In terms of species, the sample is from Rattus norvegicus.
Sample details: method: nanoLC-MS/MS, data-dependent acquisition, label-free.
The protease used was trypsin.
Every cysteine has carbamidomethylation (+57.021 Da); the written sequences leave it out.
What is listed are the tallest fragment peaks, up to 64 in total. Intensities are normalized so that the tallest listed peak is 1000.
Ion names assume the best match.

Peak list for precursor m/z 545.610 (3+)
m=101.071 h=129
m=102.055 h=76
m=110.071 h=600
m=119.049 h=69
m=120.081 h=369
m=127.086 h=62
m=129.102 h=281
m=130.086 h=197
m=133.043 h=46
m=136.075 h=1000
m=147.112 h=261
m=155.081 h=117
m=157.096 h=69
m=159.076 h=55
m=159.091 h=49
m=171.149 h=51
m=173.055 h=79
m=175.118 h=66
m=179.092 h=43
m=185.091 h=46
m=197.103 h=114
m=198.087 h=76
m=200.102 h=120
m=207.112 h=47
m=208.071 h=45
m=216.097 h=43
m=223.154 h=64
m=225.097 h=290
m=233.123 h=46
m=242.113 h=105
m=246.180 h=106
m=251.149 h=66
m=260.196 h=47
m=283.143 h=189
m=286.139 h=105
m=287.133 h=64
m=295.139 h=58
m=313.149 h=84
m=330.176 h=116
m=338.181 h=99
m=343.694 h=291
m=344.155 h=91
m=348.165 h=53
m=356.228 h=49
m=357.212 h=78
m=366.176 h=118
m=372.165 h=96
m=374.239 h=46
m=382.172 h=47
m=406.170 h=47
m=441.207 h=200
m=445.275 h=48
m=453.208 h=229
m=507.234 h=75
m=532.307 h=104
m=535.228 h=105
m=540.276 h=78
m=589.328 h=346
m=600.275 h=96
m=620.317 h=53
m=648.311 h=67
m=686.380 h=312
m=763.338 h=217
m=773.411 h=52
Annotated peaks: 147.112 [y1+ +K] | 246.180 [y2+ +V] | 374.239 [y3+ +Q] | 445.275 [y4+ +A] | 532.307 [y5+ +S] | 589.328 [y6+ +G] | 686.380 [y7+ +P] | 343.694 [y7++] | 773.411 [y8+ +S] | 535.228 [b4+] | 648.311 [b5+ +I] | 763.338 [b6+ +D] | 382.172 [b6++] | 129.102 [y1-H2O+] | 130.086 [y1-NH3+] | 356.228 [y3-H2O+] | 357.212 [y3-NH3+] | 283.143 [a2+] | 507.234 [a4+] | 620.317 [a5+] | 127.086 [int(PG-CO)] | 155.081 [int(PG)] | 157.096 [int(SP-CO)] | 159.076 [int(SA)] | 185.091 [int(SP)] | 197.103 [int(SH-CO)] | 198.087 [int(GSA-H2O)] | 200.102 [int(AQ)] | 216.097 [int(GSA)] | 223.154 [int(HI-CO)] | 225.097 [int(SH)] | 242.113 [int(SPG)] | 251.149 [int(HI)] | 287.133 [int(SAQ)] | 313.149 [int(PGSA)] | 338.181 [int(SHI)] | 344.155 [int(GSAQ)] | 366.176 [int(HID)] | 372.165 [int(FSH)] | 441.207 [int(PGSAQ)] | 453.208 [int(SHID)] | 540.276 [int(PGSAQV)] | 101.071 [immonium Q] | 110.071 [immonium H] | 120.081 [immonium F] | 136.075 [immonium Y]
Ranking:
* YFSHIDVSPGSAQVK	secure, 99%
Formula: C74H111N19O23
Calculated mass: 1633.8100 Da
Intensity explained: 87%
Backbone bonds with an ion: 11 of 14
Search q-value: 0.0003